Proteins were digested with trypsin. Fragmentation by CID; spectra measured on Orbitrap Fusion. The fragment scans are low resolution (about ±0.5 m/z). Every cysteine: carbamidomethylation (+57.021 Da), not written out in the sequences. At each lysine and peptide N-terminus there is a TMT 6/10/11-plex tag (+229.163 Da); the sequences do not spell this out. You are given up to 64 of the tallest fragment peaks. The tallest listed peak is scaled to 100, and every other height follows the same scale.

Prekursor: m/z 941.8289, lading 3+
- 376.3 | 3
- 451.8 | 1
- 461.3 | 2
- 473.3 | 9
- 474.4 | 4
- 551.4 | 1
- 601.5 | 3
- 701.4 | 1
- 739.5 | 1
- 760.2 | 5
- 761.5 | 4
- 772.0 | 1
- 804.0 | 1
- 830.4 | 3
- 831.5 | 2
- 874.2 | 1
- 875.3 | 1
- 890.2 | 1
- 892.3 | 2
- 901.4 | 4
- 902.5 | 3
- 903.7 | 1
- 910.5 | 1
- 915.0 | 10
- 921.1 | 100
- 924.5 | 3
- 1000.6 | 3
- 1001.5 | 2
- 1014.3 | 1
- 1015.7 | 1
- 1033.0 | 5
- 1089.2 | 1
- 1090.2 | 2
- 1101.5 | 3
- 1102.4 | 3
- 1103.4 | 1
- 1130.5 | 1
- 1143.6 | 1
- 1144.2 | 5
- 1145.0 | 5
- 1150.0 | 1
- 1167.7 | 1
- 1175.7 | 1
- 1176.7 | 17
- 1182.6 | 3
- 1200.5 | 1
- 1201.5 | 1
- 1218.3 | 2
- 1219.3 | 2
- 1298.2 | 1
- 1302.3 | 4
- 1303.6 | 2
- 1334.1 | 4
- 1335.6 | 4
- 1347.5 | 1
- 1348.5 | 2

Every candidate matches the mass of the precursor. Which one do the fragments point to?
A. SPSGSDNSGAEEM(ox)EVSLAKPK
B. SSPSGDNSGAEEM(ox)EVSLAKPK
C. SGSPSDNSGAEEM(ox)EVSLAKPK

C fits best.

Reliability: 0.99
Annotated peaks: 376.3: y1, 473.3: y2, 474.4: y2 13C, 760.2: b6, 830.4: y3, 901.4: y4, 1101.5: y6